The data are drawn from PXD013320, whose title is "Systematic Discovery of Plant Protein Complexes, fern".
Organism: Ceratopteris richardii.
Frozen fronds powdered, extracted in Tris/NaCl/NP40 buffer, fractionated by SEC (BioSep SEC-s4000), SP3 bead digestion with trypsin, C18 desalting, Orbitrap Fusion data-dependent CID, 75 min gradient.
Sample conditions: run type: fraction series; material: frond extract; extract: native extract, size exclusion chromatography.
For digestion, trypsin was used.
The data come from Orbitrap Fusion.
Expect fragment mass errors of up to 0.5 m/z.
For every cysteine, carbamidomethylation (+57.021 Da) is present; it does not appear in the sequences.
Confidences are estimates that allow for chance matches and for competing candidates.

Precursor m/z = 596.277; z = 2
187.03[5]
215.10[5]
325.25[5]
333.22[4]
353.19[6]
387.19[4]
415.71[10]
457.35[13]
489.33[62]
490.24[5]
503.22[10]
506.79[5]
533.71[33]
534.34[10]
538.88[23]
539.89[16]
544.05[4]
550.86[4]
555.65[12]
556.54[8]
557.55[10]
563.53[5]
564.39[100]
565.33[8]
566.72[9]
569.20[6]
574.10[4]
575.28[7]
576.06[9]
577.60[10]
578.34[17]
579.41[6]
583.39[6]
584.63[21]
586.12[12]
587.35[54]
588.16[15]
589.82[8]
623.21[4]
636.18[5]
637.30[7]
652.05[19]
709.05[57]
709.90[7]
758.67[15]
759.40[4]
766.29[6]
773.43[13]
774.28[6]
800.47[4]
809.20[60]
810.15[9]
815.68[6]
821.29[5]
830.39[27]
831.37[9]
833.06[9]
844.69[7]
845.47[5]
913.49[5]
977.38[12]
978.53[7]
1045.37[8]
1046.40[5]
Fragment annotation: y5+ at 489.33; p-H2O++ at 587.35; y8+ at 830.39; y10++ at 538.88; y7+ at 773.43; y9+ at 977.38; y8++ at 415.71; y8+ M+1 at 831.37; b10+ at 1045.37; y9+ M+1 at 978.53; y7+ M+1 at 774.28; b10+ M+1 at 1046.40; a2+ at 187.03; b2+ at 215.10; y5+ M+1 at 490.24; y7++ at 387.19
Putative peptide: DVFGHM(ox)GLGDK
Chance of being right: 99%
Theoretical neutral mass: 1190.5390 Da; Intensity explained: 29%; Bond coverage: 6 of 10; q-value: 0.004; Observed mass: 1190.539 Da